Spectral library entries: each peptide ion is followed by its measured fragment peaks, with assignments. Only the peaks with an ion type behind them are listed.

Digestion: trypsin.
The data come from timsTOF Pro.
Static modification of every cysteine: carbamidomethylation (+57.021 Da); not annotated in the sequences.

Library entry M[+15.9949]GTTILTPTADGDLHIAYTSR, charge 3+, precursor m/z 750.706
#1 (306.109 27) b3
#2 (389.150 53) b4-H2O
#3 (407.160 41) b4
#4 (492.246 27) a5
#5 (502.229 110) b5-H2O
#6 (520.239 34) b5
#7 (526.261 33) y4
#8 (557.219 42) int(PTADGD)
#9 (569.326 55) b6-CH4SO
#10 (597.296 173) y5
#11 (615.316 71) b6-H2O
#12 (624.303 22) y11²⁺
#13 (633.332 25) b6
#14 (710.344 59) y13²⁺
#15 (710.380 92) y6
#16 (716.363 76) b7-H2O
#17 (734.369 24) b7
#18 (800.390 54) y15-H2O²⁺
#19 (847.444 56) y7
#20 (960.520 139) y8
#21 (1075.548 40) y9
#22 (1132.572 126) y10
#23 (1247.602 37) y11
#24 (1318.638 88) y12
#25 (1401.673 38) y13-H2O
#26 (1419.698 53) y13
#27 (1499.732 125) y14-NH3
#28 (1516.735 999) y14
#29 (1617.781 674) y15
#30 (1712.854 97) y16-H2O
#31 (1730.871 364) y16
#32 (1843.943 110) y17
#33 (1944.994 59) y18
Chance of being right: 0.99

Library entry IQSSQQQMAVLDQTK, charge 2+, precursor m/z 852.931
#1 (491.244 225) y4
#2 (544.267 248) b5
#3 (604.331 999) y5
#4 (655.297 169) b6-NH3
#5 (703.397 463) y6
#6 (774.430 589) y7
#7 (905.475 332) y8
#8 (1033.532 344) y9
#9 (1161.583 258) y10
#10 (1573.748 327) y14-H2O
#11 (1591.778 643) y14
Chance of being right: 0.99

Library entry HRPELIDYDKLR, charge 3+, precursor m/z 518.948
#1 (288.198 83) y2
#2 (294.165 144) b2
#3 (416.296 499) y3
#4 (513.311 113) y4-H2O
#5 (514.298 143) y4-NH3
#6 (531.323 310) y4
#7 (605.350 524) a5
#8 (616.315 71) b5-NH3
#9 (633.343 406) b5
#10 (694.384 709) y5
#11 (792.390 108) y6-NH3
#12 (809.416 999) y6
#13 (843.435 99) b7-H2O
Chance of being right: 0.99